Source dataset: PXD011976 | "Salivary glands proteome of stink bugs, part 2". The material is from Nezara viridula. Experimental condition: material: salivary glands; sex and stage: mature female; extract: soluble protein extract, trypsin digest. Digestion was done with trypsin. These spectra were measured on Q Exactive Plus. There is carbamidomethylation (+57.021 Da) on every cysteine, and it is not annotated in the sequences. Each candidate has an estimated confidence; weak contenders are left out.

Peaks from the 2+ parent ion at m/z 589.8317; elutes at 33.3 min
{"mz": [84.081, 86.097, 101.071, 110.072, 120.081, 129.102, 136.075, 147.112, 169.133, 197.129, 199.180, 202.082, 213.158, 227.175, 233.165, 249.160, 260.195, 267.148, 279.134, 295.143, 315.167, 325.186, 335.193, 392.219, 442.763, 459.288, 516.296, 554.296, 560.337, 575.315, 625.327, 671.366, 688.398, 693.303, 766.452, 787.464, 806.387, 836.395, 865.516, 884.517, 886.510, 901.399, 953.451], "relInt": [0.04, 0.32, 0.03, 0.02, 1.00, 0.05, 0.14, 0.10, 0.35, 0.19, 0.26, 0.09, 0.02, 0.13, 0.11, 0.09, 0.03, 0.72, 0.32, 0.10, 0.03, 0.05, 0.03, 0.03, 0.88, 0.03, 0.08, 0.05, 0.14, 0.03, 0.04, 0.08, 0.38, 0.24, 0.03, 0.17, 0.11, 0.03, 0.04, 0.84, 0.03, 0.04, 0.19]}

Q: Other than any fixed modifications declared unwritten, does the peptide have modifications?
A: No, none to report.

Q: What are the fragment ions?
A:
84.08  imm K-17
86.10  imm L/I
101.07  imm Q
120.08  imm F
129.10  y1-18
147.11  y1
169.13  internal PV-28
197.13  internal PV
260.20  y2
267.15  a2
295.14  b2
325.19  internal PVQ
442.76  y8^2+
459.29  y4
516.30  y9^2+
560.34  y5
625.33  internal PVQTQA
671.37  y6-17
688.40  y6
787.46  y7
884.52  y8

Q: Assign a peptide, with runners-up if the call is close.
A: {"FFPVQTQALK": "very strong, 99%"}
Looks chimeric with: LIFIGEGDTSK, charge 2, m/z 590.32; its peaks: b2 227.18, y3 335.19, y7 693.30, y8 806.39, y9 953.45